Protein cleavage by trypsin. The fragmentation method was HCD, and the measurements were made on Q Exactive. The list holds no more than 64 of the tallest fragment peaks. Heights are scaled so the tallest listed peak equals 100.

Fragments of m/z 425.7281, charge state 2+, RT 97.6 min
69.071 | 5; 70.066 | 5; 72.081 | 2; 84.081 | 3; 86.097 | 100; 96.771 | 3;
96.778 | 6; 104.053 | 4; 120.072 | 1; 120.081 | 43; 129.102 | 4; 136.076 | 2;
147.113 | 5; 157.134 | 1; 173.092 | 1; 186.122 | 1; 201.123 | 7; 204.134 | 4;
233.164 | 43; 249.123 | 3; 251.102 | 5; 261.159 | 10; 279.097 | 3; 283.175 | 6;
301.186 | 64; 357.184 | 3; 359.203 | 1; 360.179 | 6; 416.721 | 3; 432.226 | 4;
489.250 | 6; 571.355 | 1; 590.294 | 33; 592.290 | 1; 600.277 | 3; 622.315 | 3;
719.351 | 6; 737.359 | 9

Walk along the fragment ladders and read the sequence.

The 2+ precursor at m/z 425.7281 corresponds to a neutral mass of 849.442 Da.

y series from the C-terminal end, starting value H2O + H+ (19.018):
y1 147.113: +128.095 = K
y2 204.134: +57.021 = G
y3 301.186: +97.052 = P
y4 432.226: +131.040 = M
y5 489.250: +57.024 = G
y6 590.294: +101.044 = T
y7 737.359: +147.065 = F
Gap from the last y ion to MH+: 113.09 = L/I

The peptide assignment is IFTGMPGK, for which the calculated mass is 849.442 Da. The masses do not tell L from I, so that choice is not read from the ladders.

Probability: 0.99
Fragment annotation:
imm L/I	86.10
y3+	301.19
imm F	120.08
a2+	233.16
y6+	590.29
b2+	261.16
y7+	737.36
y7-H2O++	360.18
y5+	489.25
y3-H2O+	283.18
y7-H2O+	719.35
y1+	147.11
imm P	70.07
y1-H2O+	129.10
y2+	204.13
y4+	432.23
imm M	104.05
parent-H2O++	416.72
imm K-NH3	84.08
int FT	249.12
y2-H2O+	186.12